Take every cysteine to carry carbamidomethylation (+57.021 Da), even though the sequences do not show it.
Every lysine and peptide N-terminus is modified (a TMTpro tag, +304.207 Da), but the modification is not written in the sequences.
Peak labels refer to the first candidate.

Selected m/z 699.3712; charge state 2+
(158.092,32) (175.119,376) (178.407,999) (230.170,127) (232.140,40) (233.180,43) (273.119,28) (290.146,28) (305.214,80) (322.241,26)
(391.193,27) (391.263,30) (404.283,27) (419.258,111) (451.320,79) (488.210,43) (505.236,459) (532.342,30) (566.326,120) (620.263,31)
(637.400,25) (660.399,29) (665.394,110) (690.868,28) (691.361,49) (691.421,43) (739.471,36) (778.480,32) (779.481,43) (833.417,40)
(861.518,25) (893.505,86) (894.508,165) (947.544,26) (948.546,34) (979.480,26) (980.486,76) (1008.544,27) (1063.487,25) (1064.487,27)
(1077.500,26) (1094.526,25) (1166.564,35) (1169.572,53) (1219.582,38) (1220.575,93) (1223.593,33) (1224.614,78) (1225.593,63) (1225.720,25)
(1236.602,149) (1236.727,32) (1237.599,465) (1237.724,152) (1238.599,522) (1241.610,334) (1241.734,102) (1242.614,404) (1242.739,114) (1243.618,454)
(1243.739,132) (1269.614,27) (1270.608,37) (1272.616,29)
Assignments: 175.12 -> y1+ +R, 290.15 -> y2+ +D, 391.19 -> y3+ +T, 505.24 -> y4+ +N, 620.26 -> y5+ +D, 979.48 -> y8+ +FVL, 419.26 -> b1+ +N, 566.33 -> b2+ +F, 665.39 -> b3+ +V, 778.48 -> b4+ +L, 893.51 -> b5+ +D, 158.09 -> y1-NH3+, 273.12 -> y2-NH3+, 488.21 -> y4-NH3+, 391.26 -> a1+, 637.40 -> a3+, 305.21 -> intact tag
Suggested sequence: NFVLDNTDR
Probability correct: 0.99
Mods: only the fixed ones
Chemical formula: C54[13C]7H97N15[15N]2O20
Monoisotopic mass: 1396.7271 Da
Mass error: +0.5 ppm
Bonds covered: 8 of 8
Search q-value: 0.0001
Protein's organism: Homo sapiens
Order taken from the database: none

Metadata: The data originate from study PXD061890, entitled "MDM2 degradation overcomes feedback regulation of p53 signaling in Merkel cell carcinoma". Sample species: Homo sapiens. Digestion enzyme: trypsin. Fragment spectra were generated by HCD and measured on Orbitrap Fusion Lumos.